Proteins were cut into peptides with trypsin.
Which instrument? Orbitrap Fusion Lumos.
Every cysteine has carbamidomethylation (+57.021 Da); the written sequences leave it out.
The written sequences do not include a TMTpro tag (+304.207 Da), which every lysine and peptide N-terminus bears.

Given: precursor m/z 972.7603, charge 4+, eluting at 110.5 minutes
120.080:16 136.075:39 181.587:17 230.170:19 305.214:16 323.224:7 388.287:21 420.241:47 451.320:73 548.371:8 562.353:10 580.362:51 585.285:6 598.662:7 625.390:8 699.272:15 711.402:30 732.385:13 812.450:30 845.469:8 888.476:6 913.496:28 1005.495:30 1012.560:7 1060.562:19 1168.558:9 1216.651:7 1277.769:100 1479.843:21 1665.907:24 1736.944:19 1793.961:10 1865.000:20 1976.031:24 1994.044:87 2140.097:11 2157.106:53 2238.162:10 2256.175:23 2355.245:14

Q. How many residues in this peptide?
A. Peptide length = 27 residues.

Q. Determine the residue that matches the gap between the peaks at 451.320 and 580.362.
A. The spacing of 129.042 matches glutamate (E), whose residue mass is 129.043.

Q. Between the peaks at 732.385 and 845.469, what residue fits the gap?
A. That is a gap of 113.084, so it matches leucine or isoleucine (L/I) (residue mass 113.084).

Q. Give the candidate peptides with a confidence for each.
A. DPTNIKW[Oxidation]GEAGAEYVVESTGVFTTMEK 90%

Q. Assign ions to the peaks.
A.
451.320 y1
580.362 y2
711.402 y3
812.450 y4
913.496 y5
1060.562 y6
1216.651 y8
420.241 b1
732.385 b4
845.469 b5
1277.769 b6
1479.843 b7
1665.907 b9
1736.944 b10
1793.961 b11
1865.000 b12
1994.044 b13
2157.106 b14
2256.175 b15
2355.245 b16
562.353 y2-H2O
888.476 b11-H2O++
1976.031 b13-H2O
2140.097 b14-NH3
2238.162 b15-H2O
120.080 imm(F)
136.075 imm(Y)
305.214 tag ion

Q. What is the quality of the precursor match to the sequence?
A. theoretical_mz=972.7603; error=0.0 ppm.

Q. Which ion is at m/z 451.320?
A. m/z 451.320 is due to y1, that is, the last residue (K), charge 1+.